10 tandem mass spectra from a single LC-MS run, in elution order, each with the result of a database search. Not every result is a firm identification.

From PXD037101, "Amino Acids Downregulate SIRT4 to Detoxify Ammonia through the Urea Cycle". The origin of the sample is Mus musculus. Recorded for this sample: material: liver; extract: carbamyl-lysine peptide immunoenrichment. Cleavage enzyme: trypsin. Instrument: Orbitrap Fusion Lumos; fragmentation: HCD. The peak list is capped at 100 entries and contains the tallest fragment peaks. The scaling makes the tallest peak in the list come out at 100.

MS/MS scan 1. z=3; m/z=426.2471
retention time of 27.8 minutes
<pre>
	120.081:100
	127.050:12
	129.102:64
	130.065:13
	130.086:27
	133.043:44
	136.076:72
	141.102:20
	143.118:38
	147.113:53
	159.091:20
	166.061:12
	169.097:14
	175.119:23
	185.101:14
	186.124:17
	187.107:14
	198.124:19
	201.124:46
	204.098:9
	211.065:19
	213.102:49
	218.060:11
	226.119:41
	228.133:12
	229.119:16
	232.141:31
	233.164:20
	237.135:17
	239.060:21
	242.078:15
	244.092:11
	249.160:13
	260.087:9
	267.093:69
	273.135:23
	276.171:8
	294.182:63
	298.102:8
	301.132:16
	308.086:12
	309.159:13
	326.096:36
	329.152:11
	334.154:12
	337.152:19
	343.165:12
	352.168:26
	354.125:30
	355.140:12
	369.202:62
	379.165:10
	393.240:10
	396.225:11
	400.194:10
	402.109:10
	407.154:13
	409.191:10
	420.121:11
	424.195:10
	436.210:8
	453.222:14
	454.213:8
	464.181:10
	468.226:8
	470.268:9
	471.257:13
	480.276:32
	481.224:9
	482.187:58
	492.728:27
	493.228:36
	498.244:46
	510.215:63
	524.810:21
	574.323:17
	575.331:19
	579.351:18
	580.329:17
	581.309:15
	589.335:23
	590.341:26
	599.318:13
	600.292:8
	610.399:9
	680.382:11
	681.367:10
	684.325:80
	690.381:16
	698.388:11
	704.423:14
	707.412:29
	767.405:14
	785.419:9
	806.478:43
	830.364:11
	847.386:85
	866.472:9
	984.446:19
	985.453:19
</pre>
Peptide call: VEGK[Carbamidomethyl]VQVSVFK
Reliability: 70%
Competing matches: something else (confidence 30%)
Precursor neutral mass: 1275.719 Da
Ion assignments:
120.08	Imm-F
129.10	y1-18
130.09	y1-17
147.11	y1
201.12	a2
229.12	b2
276.17	y2-18
294.18	y2
471.26	b4
480.28	y4
524.81	y9(2+)
579.35	y5
580.33	y10-18(2+)
589.34	y10(2+)
680.38	b6-18
681.37	b6-17
690.38	y6-17
698.39	b6
707.41	y6
806.48	y7
866.47	b8-18

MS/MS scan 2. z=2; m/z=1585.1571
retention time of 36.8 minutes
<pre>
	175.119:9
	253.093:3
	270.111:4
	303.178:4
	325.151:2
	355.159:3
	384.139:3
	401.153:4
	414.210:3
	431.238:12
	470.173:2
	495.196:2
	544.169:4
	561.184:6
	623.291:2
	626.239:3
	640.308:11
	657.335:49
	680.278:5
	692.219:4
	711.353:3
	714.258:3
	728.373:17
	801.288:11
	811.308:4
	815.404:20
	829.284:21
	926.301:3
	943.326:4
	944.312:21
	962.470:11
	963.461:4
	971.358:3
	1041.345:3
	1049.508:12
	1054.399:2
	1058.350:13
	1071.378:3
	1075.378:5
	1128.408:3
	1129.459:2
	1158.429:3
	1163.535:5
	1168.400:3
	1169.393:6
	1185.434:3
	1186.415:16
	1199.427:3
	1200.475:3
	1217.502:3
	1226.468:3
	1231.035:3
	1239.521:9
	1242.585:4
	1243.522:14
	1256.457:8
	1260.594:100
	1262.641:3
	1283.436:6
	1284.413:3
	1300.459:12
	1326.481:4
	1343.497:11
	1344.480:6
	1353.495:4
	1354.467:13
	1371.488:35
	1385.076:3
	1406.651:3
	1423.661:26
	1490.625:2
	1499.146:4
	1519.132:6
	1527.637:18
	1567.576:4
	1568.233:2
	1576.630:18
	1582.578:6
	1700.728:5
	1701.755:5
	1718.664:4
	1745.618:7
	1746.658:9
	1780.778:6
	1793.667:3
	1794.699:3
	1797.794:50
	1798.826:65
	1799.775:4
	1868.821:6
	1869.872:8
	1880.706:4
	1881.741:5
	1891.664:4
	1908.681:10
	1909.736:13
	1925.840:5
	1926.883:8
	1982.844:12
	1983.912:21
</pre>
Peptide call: DGPMC[Carbamidomethyl]MHDNQGGAPN[Deamidated]YYPNSFSAPEQQR
Reliability: 90%
Molecular formula: C132H189N39O47S3
Mass error: +7.5 ppm
Share of listed intensity explained: 74%
Source protein: Catalase (Cat, P24270)
Position in protein: 389-416
Protein's organism: Mus musculus
Precursor neutral mass: 3168.300 Da
Ion assignments:
175.12	y1
253.09	internal HD
270.11	b3
303.18	y2
401.15	b4
414.21	y3-17
431.24	y3
495.20	internal HDNQ
544.17	internal C[Carbamidomethyl]MHD
561.18	b5
640.31	y5-17
657.34	y5
692.22	b6
711.35	y6-17
728.37	y6
801.29	a7
815.40	y7
829.28	b7
926.30	b8-18
944.31	b8
962.47	y8
1041.35	b9-17
1049.51	y9
1058.35	b9
1163.54	y10
1168.40	b10-18
1169.39	b10-17
1186.42	b10
1231.04	y22-17(2+)
1239.52	y22(2+)
1242.59	y11-18
1260.59	y11
1283.44	b12-17
1300.46	b12
1343.50	a13
1353.50	b13-18
1354.47	b13-17
1371.49	b13
1385.08	y24(2+)
1406.65	y12-17
1423.66	y12
1490.63	y26-17(2+)
1499.15	y26(2+)
1519.13	y27-17(2+)
1527.64	y27(2+)
1576.63	precursor-17(2+)
1701.76	y14
1746.66	b16
1780.78	y15-18
1798.83	y15
1869.87	y16
1891.66	b17-18
1909.74	b17
1926.88	y17
1983.91	y18

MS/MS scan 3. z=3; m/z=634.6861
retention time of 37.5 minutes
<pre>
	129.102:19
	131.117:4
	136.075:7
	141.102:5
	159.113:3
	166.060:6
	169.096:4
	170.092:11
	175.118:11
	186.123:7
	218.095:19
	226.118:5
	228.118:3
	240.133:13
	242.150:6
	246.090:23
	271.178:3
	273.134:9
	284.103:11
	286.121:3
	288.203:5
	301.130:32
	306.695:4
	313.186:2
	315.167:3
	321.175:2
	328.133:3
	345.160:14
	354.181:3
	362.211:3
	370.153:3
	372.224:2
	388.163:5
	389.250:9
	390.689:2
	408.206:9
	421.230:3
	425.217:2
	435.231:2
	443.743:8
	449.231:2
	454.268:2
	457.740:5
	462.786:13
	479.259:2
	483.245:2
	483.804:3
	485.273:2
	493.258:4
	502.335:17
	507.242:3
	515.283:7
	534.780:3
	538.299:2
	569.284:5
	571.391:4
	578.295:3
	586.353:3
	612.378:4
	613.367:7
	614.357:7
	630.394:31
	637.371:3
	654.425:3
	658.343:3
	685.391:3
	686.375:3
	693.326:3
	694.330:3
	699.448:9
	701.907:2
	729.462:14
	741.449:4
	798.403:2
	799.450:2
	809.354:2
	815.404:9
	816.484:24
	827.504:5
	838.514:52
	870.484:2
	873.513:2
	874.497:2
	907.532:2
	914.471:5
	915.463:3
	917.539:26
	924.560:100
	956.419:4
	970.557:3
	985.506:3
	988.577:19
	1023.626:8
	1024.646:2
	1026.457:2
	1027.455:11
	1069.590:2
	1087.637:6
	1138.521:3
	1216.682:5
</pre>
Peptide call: YHSIK[Carbamidomethyl]EVATSVQLTLR
Reliability: 75%
Competing matches: something else (confidence 25%)
Precursor neutral mass: 1901.036 Da
Ion assignments:
136.08	Imm-Y
175.12	y1
186.12	y3-18(2+)
271.18	y2-17
273.13	a2
288.20	y2
301.13	b2
306.70	y5-18(2+)
315.17	internal SVQ
370.15	b3-18
372.22	y3-17
388.16	b3
389.25	y3
408.21	b6(2+)
449.23	b7-17(2+)
457.74	b7(2+)
485.27	internal K[Carbamidomethyl]EVA
493.26	b8(2+)
502.34	y4
515.28	internal SIK[Carbamidomethyl]E
534.78	b9-18(2+)
578.30	b10-18(2+)
612.38	y5-18
613.37	y5-17
630.39	y5
729.46	y6
815.40	b6
816.48	y7
914.47	b7
917.54	y8
970.56	y9-18
985.51	b8
988.58	y9
1087.64	y10
1216.68	y11

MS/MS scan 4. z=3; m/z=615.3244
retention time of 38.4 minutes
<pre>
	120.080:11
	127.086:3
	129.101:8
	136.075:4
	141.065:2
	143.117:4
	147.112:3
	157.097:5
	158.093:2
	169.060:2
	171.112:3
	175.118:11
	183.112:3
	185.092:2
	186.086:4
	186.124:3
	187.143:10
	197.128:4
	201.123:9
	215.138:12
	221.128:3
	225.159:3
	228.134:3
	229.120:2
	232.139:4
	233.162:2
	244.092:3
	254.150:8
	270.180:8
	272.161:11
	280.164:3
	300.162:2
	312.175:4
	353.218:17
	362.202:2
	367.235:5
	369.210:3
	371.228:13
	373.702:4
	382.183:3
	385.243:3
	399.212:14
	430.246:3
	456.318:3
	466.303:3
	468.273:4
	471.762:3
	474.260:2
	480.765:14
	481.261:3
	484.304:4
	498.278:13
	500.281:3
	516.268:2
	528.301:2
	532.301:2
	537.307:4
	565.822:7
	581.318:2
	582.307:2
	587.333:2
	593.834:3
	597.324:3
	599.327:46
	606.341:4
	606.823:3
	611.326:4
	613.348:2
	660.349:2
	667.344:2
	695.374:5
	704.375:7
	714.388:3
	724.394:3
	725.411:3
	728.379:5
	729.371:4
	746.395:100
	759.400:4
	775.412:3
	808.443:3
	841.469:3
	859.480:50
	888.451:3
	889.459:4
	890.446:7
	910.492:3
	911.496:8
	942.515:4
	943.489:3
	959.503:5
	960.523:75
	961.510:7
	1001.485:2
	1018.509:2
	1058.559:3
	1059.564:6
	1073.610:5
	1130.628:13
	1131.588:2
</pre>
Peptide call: EVVEK[Carbamidomethyl]AIQDAGC[Carbamidomethyl]QVLK
Reliability: 35%
Competing matches: something else (confidence 65%)
Precursor neutral mass: 1842.951 Da
Ion assignments:
129.10	y1-18
147.11	y1
201.12	a2
229.12	b2
695.37	b6-18
704.38	y6
775.41	y7
808.44	y14(2+)
890.45	y8
1001.49	y9-17
1018.51	y9
1131.59	y10

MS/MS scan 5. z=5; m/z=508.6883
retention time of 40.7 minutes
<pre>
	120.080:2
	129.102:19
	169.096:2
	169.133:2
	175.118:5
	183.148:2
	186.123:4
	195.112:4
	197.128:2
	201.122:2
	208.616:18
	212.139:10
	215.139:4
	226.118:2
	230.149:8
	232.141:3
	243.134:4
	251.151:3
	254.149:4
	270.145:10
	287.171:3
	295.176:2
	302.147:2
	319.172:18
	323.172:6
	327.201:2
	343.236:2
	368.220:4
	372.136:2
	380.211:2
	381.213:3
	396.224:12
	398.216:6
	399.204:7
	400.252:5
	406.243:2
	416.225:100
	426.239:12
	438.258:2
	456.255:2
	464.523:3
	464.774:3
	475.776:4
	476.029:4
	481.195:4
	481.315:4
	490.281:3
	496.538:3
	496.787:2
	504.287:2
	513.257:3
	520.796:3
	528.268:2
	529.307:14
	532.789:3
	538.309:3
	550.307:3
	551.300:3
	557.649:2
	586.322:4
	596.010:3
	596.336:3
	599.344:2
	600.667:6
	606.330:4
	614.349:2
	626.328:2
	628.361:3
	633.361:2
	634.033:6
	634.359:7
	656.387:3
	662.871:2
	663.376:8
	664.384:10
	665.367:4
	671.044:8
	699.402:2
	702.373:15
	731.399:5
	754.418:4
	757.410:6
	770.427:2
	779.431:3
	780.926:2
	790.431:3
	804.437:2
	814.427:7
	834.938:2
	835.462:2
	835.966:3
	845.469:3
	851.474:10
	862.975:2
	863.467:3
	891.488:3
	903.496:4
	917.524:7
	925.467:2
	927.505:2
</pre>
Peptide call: TK[Carbamidomethyl]IEGLDIHFIHVKPPQLPSGR
Reliability: 55%
Competing matches: [Carbamidomethyl]-TKIEGLDIHFIHVKPPQLPSGR (confidence 20%); something else (confidence 25%)
The peaks do not settle the modification site.
Precursor neutral mass: 2538.405 Da
Ion assignments, taking the likeliest candidate:
120.08	Imm-F
175.12	y1
195.11	internal PP
208.62	y4(2+)
215.14	internal IE-28
226.12	internal PQ
232.14	y2
243.13	internal IE
251.15	internal IH
270.15	b2-17
287.17	b2
302.15	y3-17
319.17	y3
323.17	internal PPQ
398.22	y4-18
399.20	y4-17
400.25	b3
416.23	y4
426.24	y8(2+)
490.28	y9(2+)
529.31	b4
532.79	b9(2+)
538.31	y14(3+)
586.32	b5
596.01	b15(3+)
599.34	y11-18(2+)
606.33	b10(2+)
614.35	y16(3+)
628.36	b16(3+)
656.39	y12-17(2+)
662.87	b11(2+)
671.04	b17(3+)
699.40	b6
731.40	b12(2+)
754.42	y7
780.93	b13(2+)
814.43	b7
835.97	b14-18(2+)
851.47	y8
927.51	b8

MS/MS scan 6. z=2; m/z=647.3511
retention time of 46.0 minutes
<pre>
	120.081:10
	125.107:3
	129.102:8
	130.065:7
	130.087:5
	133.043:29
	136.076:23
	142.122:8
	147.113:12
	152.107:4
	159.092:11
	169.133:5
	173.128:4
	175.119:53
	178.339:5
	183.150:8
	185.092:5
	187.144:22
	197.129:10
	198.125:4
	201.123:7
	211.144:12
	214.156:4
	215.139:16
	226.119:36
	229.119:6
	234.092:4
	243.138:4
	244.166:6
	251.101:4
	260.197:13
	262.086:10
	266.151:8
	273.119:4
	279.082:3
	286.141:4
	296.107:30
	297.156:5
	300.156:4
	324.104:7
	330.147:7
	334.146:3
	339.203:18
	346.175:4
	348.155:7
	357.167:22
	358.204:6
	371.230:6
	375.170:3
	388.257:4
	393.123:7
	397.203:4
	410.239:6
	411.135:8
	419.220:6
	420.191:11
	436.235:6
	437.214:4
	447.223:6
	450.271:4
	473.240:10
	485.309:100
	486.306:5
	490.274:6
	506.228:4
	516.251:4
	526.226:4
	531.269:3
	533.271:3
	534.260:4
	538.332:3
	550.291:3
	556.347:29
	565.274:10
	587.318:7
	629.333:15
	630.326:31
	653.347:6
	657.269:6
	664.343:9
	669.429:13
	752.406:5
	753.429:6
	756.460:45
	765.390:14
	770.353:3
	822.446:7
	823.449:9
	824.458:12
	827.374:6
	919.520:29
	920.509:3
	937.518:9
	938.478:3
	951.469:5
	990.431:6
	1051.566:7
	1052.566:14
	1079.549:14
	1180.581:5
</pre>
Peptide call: LTC[Carbamidomethyl]YSLAPQIK
Reliability: 90%
Molecular formula: C58H96N14O17S
Mass error: +6.0 ppm
Share of listed intensity explained: 41%
Source protein: Argininosuccinate synthase (Ass1, P16460)
Position in protein: 130-140
Protein's organism: Mus musculus
Precursor neutral mass: 1292.688 Da
Ion assignments:
129.10	y1-18
130.09	y1-17
133.04	Imm-C(cam)
136.08	Imm-Y
147.11	y1
187.14	a2
197.13	b2-18
215.14	b2
260.20	y2
297.16	internal APQ
339.20	internal PQI
371.23	y3-17
375.17	b3
388.26	y3
393.12	internal C[Carbamidomethyl]YS-18
410.24	internal LAPQ
411.14	internal C[Carbamidomethyl]YS
485.31	y4
531.27	y9-18(2+)
556.35	y5
669.43	y6
756.46	y7
919.52	y8
1079.55	y9

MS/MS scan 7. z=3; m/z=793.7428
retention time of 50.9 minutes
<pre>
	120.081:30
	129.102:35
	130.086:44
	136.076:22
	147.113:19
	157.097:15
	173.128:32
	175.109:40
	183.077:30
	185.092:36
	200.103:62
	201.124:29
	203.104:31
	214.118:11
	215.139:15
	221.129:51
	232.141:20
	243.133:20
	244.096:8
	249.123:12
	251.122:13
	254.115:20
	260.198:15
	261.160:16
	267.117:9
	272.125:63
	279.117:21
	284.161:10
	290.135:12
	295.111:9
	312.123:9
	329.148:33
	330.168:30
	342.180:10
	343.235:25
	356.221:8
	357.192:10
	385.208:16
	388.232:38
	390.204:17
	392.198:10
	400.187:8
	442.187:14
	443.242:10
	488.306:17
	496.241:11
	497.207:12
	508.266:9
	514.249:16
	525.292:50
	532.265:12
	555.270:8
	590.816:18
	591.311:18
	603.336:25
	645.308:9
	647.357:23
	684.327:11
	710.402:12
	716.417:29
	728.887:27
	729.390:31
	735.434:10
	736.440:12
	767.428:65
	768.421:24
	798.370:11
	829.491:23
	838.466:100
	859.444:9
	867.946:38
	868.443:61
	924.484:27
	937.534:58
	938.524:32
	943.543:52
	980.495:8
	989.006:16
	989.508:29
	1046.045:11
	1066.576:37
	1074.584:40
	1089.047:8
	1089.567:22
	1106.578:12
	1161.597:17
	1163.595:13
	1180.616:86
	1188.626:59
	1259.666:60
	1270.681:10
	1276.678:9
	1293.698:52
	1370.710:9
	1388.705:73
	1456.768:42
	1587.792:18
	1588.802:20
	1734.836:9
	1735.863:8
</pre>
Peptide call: TTSLELFMYLNEVAGK[Carbamidomethyl]HGVGR
Reliability: 75%
Competing matches: something else (confidence 25%)
Precursor neutral mass: 2378.207 Da
Ion assignments:
120.08	Imm-F
129.10	internal GV-28
136.08	Imm-Y
157.10	internal GV
173.13	internal SL-28
175.11	a2
185.09	b2-18
201.12	internal SL
203.10	b2
214.12	internal GVG
215.14	internal LE-28
232.14	y2
243.13	internal LE
251.12	internal FM-28
261.16	internal LF
267.12	internal MY-28
272.13	b3-18
279.12	internal FM
290.14	b3
295.11	internal MY
330.17	internal SLE
356.22	internal LEL
385.21	b4-18
388.23	y4
390.20	internal ELF
392.20	internal LFM
508.27	y5-17
514.25	b5-18
525.29	y5
532.27	b5
590.82	y11(2+)
647.36	y12(2+)
710.40	y6
728.89	y13(2+)
729.39	y13(2+) iso1
767.43	y7
838.47	y8
867.95	y15(2+)
868.44	y15(2+) iso1
924.48	y16(2+)
937.53	y9
980.50	y17-17(2+)
989.01	y17(2+)
989.51	y17(2+) iso1
1066.58	y10
1089.05	y19(2+)
1163.60	y11-17
1180.62	y11
1276.68	y12-17
1293.70	y12
1456.77	y13
1587.79	y14
1588.80	y14 iso1

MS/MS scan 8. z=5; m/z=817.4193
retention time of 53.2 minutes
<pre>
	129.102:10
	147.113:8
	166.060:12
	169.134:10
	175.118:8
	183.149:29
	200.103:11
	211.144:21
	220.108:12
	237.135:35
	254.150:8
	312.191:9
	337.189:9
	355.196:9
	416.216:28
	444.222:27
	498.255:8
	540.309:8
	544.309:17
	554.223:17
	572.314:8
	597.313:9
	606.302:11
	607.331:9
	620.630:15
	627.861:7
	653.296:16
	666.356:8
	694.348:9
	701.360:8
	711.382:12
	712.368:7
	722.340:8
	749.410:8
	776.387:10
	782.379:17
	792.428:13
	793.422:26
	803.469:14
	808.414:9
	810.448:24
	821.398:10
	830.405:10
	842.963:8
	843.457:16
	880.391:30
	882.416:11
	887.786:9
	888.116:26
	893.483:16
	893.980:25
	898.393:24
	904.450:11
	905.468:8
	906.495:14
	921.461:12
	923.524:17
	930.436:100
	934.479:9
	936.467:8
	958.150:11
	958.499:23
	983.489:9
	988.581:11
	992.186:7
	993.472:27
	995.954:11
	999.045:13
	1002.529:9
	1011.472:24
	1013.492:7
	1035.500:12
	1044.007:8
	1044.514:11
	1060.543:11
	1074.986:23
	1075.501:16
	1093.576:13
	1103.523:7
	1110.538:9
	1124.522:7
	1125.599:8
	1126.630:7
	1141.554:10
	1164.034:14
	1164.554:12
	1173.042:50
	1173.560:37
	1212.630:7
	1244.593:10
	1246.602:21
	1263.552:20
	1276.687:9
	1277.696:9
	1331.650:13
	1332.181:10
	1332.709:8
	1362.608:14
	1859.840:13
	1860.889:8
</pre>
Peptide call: VHPDLC[Carbamidomethyl]VIWVDAHTDINTPLTTSSGN[Deamidated]LHGQPVSFLLK
Reliability: 50%
Competing matches: VHPDLC[Carbamidomethyl]VIWVDAHTDINTPLTTSSGNLHGQ[Deamidated]PVSFLLK (confidence 10%); something else (confidence 40%)
The peaks do not settle the modification site.
Precursor neutral mass: 4082.060 Da
Ion assignments, taking the likeliest candidate:
129.10	y1-18
147.11	y1
237.14	b2
666.36	y19(3+)
694.35	b12-18(2+)
722.34	b6
749.41	y14(2+)
821.40	b7
843.46	y16(2+)
893.98	y17(2+)
934.48	b8
936.47	b16(2+)
988.58	y9
993.47	b17(2+)
999.05	y19(2+)
1035.50	b18-17(2+)
1044.01	b18(2+)
1044.51	b18(2+) iso1

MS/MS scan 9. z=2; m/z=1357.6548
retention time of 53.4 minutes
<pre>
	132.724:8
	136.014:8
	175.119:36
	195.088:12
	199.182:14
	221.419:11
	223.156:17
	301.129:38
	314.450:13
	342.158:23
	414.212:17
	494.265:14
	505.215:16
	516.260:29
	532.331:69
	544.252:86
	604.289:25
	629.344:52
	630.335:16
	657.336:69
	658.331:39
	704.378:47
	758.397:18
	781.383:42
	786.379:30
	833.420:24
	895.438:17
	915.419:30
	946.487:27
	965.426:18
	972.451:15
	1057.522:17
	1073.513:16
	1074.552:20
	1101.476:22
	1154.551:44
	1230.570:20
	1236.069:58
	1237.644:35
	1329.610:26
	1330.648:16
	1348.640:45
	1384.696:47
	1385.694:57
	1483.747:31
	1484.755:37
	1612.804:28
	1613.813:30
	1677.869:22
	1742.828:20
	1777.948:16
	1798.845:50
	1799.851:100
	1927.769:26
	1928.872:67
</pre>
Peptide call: KDYHIEEGEEVFYQLEGDMILR selected as M+1
Reliability: 90%
Molecular formula: C121H181N29O40S
Share of listed intensity explained: 65%
Source protein: 3-hydroxyanthranilate 3,4-dioxygenase (Haao, Q78JT3)
Position in protein: 44-65
Protein's organism: Mus musculus
Precursor neutral mass: 2713.295 Da (M+1 peak)
Ion assignments:
175.12	y1
301.13	internal YH
414.21	internal YHI
516.26	a4
532.33	y4
544.25	b4
629.34	y5-18
630.34	y5-17
657.34	b5
704.38	y6
786.38	b6
833.42	y7
915.42	b7
946.49	y8
972.45	b8
1057.52	y9-17
1074.55	y9
1101.48	b9
1237.64	y10
1329.61	b11
1348.64	precursor-17(2+)
1384.70	y11
1385.69	y11 iso1
1483.75	y12
1484.76	y12 iso1
1612.80	y13
1613.81	y13 iso1
1798.85	y15
1799.85	y15 iso1

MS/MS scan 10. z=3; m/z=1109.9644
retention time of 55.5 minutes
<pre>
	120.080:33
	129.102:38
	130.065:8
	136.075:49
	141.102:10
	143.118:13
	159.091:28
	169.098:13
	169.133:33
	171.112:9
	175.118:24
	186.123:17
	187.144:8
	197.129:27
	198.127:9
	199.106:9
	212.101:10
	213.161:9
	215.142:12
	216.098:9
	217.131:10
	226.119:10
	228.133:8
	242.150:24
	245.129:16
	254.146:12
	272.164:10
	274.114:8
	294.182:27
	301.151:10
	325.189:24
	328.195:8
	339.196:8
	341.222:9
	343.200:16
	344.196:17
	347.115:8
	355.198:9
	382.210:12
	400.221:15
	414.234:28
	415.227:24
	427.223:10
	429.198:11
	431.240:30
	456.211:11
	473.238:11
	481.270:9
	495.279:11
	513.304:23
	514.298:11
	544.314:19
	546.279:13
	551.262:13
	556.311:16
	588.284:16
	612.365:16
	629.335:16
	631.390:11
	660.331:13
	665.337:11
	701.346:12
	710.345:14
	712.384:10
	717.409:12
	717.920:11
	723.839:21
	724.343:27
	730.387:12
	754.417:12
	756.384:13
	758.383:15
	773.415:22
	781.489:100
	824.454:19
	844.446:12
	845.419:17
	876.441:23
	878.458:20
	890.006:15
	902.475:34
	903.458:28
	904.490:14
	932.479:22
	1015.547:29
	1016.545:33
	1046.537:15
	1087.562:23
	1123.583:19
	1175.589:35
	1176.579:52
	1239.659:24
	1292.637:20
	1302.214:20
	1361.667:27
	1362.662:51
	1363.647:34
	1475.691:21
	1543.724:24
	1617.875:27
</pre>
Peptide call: GITAAVVINGSVAAVGNTISYKDETIPPVSLLR selected as M+2
Reliability: 55%
Competing matches: GITAAVVIN[Deamidated]GSVAAVGNTISYKDETIPPVSLLR selected as M+1 (confidence 25%); something else (confidence 20%)
Either deamidation, or the instrument picked a heavier isotope.
Precursor neutral mass: 3326.871 Da (M+2 peak)
Ion assignments, taking the likeliest candidate:
136.08	Imm-Y
143.12	a2
171.11	b2
175.12	y1
254.15	b3-18
272.16	b3
325.19	b4-18
343.20	b4
414.23	b5
513.30	b6
612.37	b7
781.49	y7
1617.88	y14